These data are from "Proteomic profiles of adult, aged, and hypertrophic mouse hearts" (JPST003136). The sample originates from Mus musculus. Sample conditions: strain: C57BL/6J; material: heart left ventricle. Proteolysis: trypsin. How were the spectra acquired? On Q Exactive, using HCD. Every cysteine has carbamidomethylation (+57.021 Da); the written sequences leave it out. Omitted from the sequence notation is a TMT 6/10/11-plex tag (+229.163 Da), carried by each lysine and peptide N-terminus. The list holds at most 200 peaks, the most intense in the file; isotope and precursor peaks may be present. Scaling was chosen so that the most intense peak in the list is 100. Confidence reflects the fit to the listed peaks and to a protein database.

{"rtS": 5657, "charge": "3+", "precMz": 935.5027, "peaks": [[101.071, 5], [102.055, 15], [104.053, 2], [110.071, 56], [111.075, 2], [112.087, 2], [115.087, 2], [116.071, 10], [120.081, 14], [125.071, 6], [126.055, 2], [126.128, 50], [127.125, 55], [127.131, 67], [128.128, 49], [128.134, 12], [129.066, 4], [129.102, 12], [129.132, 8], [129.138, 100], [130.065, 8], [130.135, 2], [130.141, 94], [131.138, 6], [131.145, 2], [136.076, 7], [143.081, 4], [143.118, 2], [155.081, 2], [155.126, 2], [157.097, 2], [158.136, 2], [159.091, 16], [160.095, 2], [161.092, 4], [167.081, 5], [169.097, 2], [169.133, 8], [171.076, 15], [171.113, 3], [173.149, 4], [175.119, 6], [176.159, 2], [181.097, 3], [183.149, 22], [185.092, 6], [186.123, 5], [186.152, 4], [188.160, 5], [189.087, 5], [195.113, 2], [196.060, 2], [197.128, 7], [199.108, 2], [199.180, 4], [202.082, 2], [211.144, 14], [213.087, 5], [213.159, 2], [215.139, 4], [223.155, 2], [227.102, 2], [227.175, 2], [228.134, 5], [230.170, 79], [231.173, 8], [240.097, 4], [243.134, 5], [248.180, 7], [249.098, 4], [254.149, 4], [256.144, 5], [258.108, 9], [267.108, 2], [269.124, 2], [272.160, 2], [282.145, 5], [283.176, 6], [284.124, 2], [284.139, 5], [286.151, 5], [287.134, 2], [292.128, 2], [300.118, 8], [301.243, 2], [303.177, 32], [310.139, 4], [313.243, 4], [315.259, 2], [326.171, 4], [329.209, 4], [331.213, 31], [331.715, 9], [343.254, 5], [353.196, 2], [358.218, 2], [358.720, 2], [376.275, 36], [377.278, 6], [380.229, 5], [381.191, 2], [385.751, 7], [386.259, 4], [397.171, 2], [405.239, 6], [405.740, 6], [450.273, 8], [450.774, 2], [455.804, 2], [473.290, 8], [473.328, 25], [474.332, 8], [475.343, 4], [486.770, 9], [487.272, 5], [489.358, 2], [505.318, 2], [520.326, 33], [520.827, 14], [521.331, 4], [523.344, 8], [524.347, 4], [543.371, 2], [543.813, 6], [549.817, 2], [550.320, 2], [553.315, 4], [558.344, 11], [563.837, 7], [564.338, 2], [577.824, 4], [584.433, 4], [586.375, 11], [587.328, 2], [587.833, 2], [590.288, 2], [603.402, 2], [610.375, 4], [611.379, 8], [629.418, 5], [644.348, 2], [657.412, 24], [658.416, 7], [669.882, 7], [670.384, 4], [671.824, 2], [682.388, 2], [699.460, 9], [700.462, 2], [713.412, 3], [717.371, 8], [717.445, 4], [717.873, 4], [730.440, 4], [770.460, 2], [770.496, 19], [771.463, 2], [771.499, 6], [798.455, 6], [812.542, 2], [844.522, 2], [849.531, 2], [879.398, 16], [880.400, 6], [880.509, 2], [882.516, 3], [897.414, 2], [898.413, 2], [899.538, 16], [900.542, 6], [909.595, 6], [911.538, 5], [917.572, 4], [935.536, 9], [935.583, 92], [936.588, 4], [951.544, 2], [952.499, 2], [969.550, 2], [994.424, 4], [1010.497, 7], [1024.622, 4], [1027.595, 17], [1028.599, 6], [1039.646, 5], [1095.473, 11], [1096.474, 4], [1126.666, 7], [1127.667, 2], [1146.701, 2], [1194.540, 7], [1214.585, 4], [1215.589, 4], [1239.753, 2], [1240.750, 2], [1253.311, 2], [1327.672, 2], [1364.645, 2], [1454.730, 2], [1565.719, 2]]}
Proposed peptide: LTNVLEQVLNSGLVTDGTMATDQR
Confidence in the match: fairly high
Modified residues: only the fixed ones; Chemical formula: C115[13C]4H203N32[15N]O42S; Mass error: +9.8 ppm; Intensity explained: 46%; Bonds covered: 16 of 23; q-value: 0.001; Neutral mass: 2803.486 Da; Order taken from the database: T2-N3, N10-S11, G12-L13, G17-M19, A20-D22
Labelled peaks:
| m/z | ion |
|---|---|
| 101.071 | immonium Q |
| 102.055 | immonium E |
| 104.053 | immonium M |
| 112.087 | immonium R-NH3 |
| 126.128 | reporter |
| 127.125 | reporter |
| 127.131 | reporter |
| 128.128 | reporter |
| 128.134 | reporter |
| 129.132 | reporter |
| 129.138 | reporter |
| 130.135 | reporter |
| 130.141 | reporter |
| 131.138 | reporter |
| 131.145 | reporter |
| 175.119 | y1 |
| 230.170 | tag ion |
| 231.173 | tag ion M+1 |
| 286.151 | y2-NH3 |
| 287.134 | y5-NH3 2+ |
| 303.177 | y2 |
| 315.259 | a1 |
| 343.254 | b1 |
| 558.344 | b3 |
| 590.288 | y5 |
| 629.418 | a4 |
| 657.412 | b4 |
| 658.416 | b4 M+1 |
| 770.496 | b5 |
| 771.499 | b5 M+1 |
| 879.398 | y8 |
| 880.400 | y8 M+1 |
| 882.516 | b6-NH3 |
| 899.538 | b6 |
| 900.542 | b6 M+1 |
| 994.424 | y9 |
| 1027.595 | b7 |
| 1028.599 | b7 M+1 |
| 1095.473 | y10 |
| 1096.474 | y10 M+1 |
| 1126.666 | b8 |
| 1127.667 | b8 M+1 |
| 1194.540 | y11 |
| 1239.753 | b9 |
| 1240.750 | b9 M+1 |
| 1364.645 | y13 |
| 1565.719 | y15 |